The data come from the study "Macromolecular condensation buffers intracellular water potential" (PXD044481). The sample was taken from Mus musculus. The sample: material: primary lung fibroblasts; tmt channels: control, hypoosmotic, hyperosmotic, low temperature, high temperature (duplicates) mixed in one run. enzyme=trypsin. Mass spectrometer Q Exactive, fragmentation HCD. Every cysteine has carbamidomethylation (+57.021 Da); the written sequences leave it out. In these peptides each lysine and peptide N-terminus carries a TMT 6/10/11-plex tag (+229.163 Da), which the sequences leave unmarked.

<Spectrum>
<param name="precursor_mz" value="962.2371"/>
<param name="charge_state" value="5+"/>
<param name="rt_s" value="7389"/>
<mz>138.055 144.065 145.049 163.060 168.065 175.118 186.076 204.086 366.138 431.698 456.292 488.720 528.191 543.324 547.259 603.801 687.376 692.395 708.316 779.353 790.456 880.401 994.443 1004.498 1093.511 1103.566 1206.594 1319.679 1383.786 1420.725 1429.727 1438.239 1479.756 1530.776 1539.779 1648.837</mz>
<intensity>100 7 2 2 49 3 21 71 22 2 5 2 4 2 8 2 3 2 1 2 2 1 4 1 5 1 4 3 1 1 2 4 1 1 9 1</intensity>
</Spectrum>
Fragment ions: none
Rank 1: unassigned
Neutral mass: 4806.149 Da